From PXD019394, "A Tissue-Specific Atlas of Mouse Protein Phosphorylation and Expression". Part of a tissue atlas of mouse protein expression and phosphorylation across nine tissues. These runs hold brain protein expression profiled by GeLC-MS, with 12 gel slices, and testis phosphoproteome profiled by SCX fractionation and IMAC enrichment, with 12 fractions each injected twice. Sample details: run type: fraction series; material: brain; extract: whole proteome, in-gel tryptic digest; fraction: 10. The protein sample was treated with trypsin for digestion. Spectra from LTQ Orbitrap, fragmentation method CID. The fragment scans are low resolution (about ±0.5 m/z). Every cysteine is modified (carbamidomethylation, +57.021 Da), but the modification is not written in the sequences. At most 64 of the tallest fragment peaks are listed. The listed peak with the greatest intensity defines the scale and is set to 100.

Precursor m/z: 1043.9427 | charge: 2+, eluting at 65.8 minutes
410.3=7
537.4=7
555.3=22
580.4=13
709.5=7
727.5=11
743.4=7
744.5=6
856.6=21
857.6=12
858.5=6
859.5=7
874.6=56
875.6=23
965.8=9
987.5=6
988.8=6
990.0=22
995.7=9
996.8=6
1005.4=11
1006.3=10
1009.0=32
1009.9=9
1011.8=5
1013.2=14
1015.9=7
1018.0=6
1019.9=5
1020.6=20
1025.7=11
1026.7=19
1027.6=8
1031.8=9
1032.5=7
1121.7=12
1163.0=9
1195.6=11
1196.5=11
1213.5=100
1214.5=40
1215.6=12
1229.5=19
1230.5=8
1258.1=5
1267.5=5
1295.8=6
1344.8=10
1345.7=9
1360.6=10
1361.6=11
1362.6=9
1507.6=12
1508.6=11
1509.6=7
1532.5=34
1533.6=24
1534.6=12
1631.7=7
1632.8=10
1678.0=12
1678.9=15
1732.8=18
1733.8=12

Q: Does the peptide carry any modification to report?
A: Yes: oxidation on M19.

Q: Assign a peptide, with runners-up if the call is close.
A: PSAVTVGDFPEEDYGLDEM(ox), confident

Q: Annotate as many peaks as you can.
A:
410.3 → y3
580.4 → y5
743.4 → y6
987.5 → y8
1213.5 → y10
1360.6 → y11
1532.5 → y13
1631.7 → y14
1732.8 → y15
555.3 → b6
727.5 → b8
874.6 → b9
1229.5 → b12
1344.8 → b13
1507.6 → b14
1678.0 → b16
1195.6 → y10-18
537.4 → b6-18
709.5 → b8-18
856.6 → b9-18
857.6 → b9-18 iso1
875.6 → b9 iso1
1214.5 → y10 iso1
1230.5 → b12 iso1
1345.7 → b13 iso1
1361.6 → y11 iso1
1508.6 → b14 iso1
1533.6 → y13 iso1
1678.9 → b16 iso1
1733.8 → y15 iso1

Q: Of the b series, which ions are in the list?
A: b6, b8, b9, b12, b13, b14 and b16.

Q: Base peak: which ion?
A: For m/z 1213.5, the assignment is y10: the last 10 residues (PEEDYGLDEM), charge 1+.